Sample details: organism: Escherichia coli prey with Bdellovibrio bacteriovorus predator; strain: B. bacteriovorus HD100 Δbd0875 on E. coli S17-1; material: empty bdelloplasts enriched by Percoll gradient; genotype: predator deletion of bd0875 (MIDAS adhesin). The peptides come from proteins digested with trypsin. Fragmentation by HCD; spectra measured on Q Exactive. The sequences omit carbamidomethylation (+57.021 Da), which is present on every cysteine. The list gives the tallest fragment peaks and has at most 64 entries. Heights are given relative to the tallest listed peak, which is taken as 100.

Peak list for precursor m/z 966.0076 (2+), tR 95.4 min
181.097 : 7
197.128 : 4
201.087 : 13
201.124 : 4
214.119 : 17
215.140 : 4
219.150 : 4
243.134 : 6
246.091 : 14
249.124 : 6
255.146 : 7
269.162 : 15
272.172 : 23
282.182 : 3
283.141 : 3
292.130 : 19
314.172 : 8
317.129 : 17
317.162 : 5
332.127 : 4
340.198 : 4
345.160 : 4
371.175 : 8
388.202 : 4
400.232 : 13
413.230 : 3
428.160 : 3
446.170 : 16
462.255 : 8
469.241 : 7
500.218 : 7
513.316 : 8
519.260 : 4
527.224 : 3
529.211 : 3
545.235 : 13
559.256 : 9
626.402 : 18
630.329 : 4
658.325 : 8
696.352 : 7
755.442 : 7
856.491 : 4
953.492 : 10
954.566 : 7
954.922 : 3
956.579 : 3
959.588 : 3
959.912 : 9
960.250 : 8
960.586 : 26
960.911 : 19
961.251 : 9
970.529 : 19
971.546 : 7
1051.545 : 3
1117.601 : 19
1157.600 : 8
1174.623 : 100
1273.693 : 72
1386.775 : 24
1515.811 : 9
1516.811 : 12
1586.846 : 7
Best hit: VGGMAEIVGFNTELLQPR (high)
Elemental formula: C85H139N23O26S
Error: +1.2 ppm
Explained intensity: 65%
Bond coverage: 14 of 17
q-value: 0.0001
Observed mass: 1930.001 Da
Residues the ladder does not order: V1-G3, P17-R18
Fragment ions:
- y10, 1174.623
- y11, 1273.693
- y12, 1386.775
- y2, 272.172
- y9, 1117.601
- y8, 970.529
- y5, 626.402
- b3, 214.119
- internal GGMA, 317.129
- internal GGM, 246.091
- b6, 545.235
- internal AE, 201.087
- y3, 400.232
- y13 M+1, 1516.811
- y13, 1515.811
- y4, 513.316
- b7, 658.325
- y10-17, 1157.600
- internal AEI, 314.172
- y6, 755.442
- y2-17, 255.146
- y14, 1586.846
- internal EI, 243.134
- a4, 317.162
- y7, 856.491
- internal MAE, 332.127
- internal EI-28, 215.140
- a7, 630.329
- b4, 345.160
- b6-18, 527.224